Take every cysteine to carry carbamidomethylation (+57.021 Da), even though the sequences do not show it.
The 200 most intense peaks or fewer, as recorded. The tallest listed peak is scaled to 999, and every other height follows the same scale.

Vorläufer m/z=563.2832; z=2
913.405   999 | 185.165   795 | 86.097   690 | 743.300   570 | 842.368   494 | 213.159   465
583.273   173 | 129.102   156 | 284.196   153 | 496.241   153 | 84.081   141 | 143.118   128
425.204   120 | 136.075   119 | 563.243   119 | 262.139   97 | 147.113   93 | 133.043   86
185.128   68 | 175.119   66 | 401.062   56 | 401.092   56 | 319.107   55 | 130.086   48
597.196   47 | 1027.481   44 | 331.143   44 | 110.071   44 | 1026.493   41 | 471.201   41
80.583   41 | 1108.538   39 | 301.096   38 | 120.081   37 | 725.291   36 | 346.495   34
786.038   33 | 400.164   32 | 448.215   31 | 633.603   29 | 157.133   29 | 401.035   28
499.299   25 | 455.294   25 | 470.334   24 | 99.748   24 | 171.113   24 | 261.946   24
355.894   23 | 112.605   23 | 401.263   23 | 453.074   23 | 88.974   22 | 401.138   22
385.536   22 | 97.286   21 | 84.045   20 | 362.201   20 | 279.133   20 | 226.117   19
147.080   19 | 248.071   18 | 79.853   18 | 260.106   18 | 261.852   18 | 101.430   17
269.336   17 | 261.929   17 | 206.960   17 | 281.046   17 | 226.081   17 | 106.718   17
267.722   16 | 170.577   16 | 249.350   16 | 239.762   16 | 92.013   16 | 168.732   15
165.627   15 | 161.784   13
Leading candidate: VLAVCSAYDK
How sure: very high, 99%
Elemental formula: C49H80N12O16S
Theoretical neutral mass: 1124.5536 Da
Bond coverage: 9 of 9
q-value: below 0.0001
Taxon: Schistosoma mansoni
Explained peaks:
913.405 y8
185.165 a2
86.097 imm. L/I
743.300 y6
842.368 y7
213.159 b2
583.273 y5
129.102 y1-H2O
284.196 b3
496.241 y4
84.081 imm. K-NH3
143.118 int AV-CO
425.204 y3
136.075 imm. Y
262.139 y2
147.113 y1
133.043 imm. C(cam)
185.128 int LA
319.107 int CSA
130.086 y1-NH3
331.143 int AVC
1026.493 y9
301.096 int CSA-H2O
725.291 y6-H2O
157.133 int LA-CO
171.113 int AV
248.071 int CS
260.106 int VC

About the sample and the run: Taxon: Schistosoma mansoni. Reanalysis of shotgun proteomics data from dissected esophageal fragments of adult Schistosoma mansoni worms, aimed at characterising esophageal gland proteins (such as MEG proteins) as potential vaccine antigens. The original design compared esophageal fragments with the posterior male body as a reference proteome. Recorded for this sample: material: esophageal fragment of adult worm; time: adult, 45 days after mouse infection. enzyme=trypsin. The data come from Q Exactive HF.